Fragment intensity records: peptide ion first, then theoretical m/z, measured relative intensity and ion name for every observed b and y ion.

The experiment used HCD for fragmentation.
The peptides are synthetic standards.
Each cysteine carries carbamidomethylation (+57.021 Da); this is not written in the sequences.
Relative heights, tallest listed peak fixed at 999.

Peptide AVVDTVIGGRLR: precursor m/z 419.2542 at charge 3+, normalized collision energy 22
x=171.113, int=100, id=b_2; x=385.753, int=10, id=y_7++; x=436.277, int=90, id=y_8++; x=493.791, int=250, id=y_9++; x=543.325, int=999, id=y_10++
x=592.859, int=30, id=y_11++

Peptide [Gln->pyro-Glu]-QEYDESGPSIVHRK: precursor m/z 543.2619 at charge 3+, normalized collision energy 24
x=220.640, int=10, id=y_3++; x=241.082, int=110, id=b_2; x=270.174, int=20, id=y_4++; x=303.214, int=20, id=y_2; x=404.145, int=90, id=b_3
x=418.759, int=100, id=y_7++; x=440.273, int=30, id=y_3; x=447.269, int=420, id=y_8++; x=490.785, int=949, id=y_9++; x=519.172, int=170, id=b_4
x=539.341, int=40, id=y_4; x=555.307, int=649, id=y_10++; x=612.820, int=999, id=y_11++; x=648.215, int=40, id=b_5; x=694.352, int=270, id=y_12++
x=735.247, int=10, id=b_6

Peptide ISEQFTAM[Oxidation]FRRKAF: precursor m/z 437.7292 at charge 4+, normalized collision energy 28
x=166.086, int=60, id=y_1; x=183.113, int=20, id=y_3++; x=201.123, int=90, id=b_2; x=330.166, int=30, id=b_3; x=348.192, int=20, id=y_8+++
x=381.875, int=40, id=y_9+++; x=412.748, int=20, id=y_6++; x=430.897, int=30, id=y_10+++; x=458.225, int=140, id=b_4; x=461.899, int=70, id=b_11+++
x=473.584, int=20, id=y_11+++; x=486.266, int=60, id=y_7++; x=504.598, int=40, id=b_12+++; x=521.784, int=609, id=y_8++; x=545.608, int=30, id=y_13+++
x=572.308, int=999, id=y_9++; x=605.293, int=30, id=b_5; x=645.842, int=589, id=y_10++; x=692.346, int=70, id=b_11++; x=709.872, int=440, id=y_11++
x=774.393, int=20, id=y_12++

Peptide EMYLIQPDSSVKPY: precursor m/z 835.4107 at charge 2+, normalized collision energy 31
x=182.081, int=30, id=y_1; x=261.090, int=779, id=b_2; x=279.134, int=719, id=y_2; x=407.229, int=450, id=y_3; x=424.154, int=999, id=b_3
x=446.724, int=20, id=y_8++; x=506.297, int=30, id=y_4; x=537.238, int=400, id=b_4; x=593.329, int=30, id=y_5; x=650.322, int=90, id=b_5
x=680.361, int=100, id=y_6; x=778.380, int=30, id=b_6; x=795.388, int=30, id=y_7; x=892.441, int=579, id=y_8; x=1020.500, int=130, id=y_9
x=1133.584, int=180, id=y_10; x=1246.668, int=80, id=y_11; x=1409.731, int=40, id=y_12

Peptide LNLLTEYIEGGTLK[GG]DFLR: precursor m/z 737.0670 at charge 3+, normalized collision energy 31
x=175.119, int=120, id=y_1; x=228.134, int=999, id=b_2; x=341.218, int=430, id=b_3; x=435.271, int=120, id=y_3; x=453.264, int=100, id=y_6++
x=503.788, int=100, id=y_7++; x=550.298, int=160, id=y_4; x=763.404, int=250, id=y_12++; x=792.436, int=250, id=y_5; x=878.449, int=519, id=y_14++
x=905.520, int=100, id=y_6; x=934.991, int=150, id=y_15++; x=991.533, int=150, id=y_16++; x=1006.568, int=110, id=y_7; x=1063.589, int=190, id=y_8
x=1120.611, int=619, id=y_9; x=1249.654, int=410, id=y_10; x=1362.738, int=150, id=y_11

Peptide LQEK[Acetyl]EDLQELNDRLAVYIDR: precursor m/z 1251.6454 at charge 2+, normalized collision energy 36
x=175.119, int=999, id=y_1; x=242.150, int=290, id=b_2; x=290.146, int=120, id=y_2; x=371.193, int=150, id=b_3; x=403.230, int=110, id=y_3
x=541.298, int=90, id=b_4; x=566.293, int=290, id=y_4; x=665.362, int=110, id=y_5; x=674.373, int=190, id=y_11++; x=736.399, int=180, id=y_6
x=785.368, int=140, id=b_6; x=802.923, int=70, id=y_13++; x=849.483, int=180, id=y_7; x=859.465, int=919, id=y_14++; x=898.452, int=30, id=b_7
x=916.979, int=110, id=y_15++; x=1005.584, int=100, id=y_8; x=1066.553, int=90, id=y_17++; x=1131.074, int=30, id=y_18++